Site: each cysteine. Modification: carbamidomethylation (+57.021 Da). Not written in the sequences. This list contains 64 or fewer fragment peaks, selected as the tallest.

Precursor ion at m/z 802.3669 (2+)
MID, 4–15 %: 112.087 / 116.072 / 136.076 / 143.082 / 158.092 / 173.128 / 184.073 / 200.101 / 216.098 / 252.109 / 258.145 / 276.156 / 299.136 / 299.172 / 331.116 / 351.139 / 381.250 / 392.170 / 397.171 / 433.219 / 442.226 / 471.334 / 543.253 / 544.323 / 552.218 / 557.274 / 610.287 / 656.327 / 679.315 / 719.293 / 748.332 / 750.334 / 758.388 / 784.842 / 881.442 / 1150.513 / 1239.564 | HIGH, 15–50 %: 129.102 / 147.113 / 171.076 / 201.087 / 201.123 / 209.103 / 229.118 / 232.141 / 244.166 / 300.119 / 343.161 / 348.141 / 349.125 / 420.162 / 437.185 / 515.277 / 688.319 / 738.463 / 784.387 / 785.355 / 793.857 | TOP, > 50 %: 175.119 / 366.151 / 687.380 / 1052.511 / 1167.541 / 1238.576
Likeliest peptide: NNHAN[Deamidated]GNSSYGVNVR - 99%
Modifications: deamidation on N5
Formula: C64H98N24O25
Calculated monoisotopic mass: 1602.7135 Da
Error: +3.6 ppm
Backbone bonds with an ion: 7 of 14
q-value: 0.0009
From protein: T-complex protein 1 subunit delta (cct-4, P47208)
Protein positions: 482-496
Taxon: Caenorhabditis elegans
Observed mass: 1602.719 Da
Order not fixed by the main ion series: G6-N7, S8-Y10, G11-V14
Fragment annotation:
175.119,y1+
544.323,y5+
881.442,y8+
1052.511,y10+
1167.541,y11+
1238.576,y12+
688.319,y13++
366.151,b3+
437.185,b4+
552.218,b5+
158.092,y1-NH3+
1150.513,y11-NH3+
679.315,y13-H2O++
348.141,b3-H2O+
349.125,b3-NH3+
420.162,b4-NH3+
793.857,precursor-NH3++
209.103,int. HA
252.109,int. NH
112.087,immonium R-NH3
136.076,immonium Y

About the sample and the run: The study's record names Caenorhabditis elegans and Homo sapiens. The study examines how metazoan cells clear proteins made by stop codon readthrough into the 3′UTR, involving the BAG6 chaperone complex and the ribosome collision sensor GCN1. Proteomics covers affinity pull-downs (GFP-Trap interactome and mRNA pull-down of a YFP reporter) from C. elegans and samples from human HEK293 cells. The peptides result from digestion with trypsin. Spectra were recorded on Q Exactive HF using HCD fragmentation.